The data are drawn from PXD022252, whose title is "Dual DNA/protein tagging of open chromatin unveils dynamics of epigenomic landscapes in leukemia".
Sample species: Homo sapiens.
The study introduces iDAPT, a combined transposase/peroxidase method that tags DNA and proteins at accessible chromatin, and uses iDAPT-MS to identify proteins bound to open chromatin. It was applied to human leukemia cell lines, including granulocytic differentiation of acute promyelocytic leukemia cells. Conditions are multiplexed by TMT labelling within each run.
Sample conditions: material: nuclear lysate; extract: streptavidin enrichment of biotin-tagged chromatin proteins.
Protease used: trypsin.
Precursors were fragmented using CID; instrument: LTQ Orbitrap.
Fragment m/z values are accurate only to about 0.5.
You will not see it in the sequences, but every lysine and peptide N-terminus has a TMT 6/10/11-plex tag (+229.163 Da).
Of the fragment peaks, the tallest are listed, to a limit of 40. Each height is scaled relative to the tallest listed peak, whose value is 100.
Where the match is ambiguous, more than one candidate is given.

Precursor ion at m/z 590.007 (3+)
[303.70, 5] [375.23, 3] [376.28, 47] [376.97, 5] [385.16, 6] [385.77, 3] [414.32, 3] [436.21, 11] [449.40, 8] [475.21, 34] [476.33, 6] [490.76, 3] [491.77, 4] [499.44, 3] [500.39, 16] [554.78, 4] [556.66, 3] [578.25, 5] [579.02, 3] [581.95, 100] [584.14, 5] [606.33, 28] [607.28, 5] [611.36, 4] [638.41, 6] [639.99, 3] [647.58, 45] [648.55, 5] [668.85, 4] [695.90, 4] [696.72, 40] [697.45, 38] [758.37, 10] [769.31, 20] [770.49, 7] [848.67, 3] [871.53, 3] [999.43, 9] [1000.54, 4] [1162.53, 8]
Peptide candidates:
- LATENLQYMVK	0.99
Calculated mass: 1767.0006 Da; Explained intensity: 82%; Bonds covered: 7 of 10; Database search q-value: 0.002; From protein: Protein MMS22-like (MMS22L, Q6ZRQ5)
Interpreted peaks: y3^2 at 303.70, y1 at 376.28, y4^2 at 385.16, b2 at 414.32, b6^2 at 436.21, y5^2 at 449.40, y2 at 475.21, y2+i at 476.33, b7^2 at 500.39, b8^2 at 581.95, y3 at 606.33, y3+i at 607.28, b9-18^2 at 638.41, b9^2 at 647.58, y9-18^2 at 668.85, b10^2 at 696.72, b5 at 758.37, y4 at 769.31, y4+i at 770.49, b6 at 871.53, b7 at 999.43, b7+i at 1000.54, b8 at 1162.53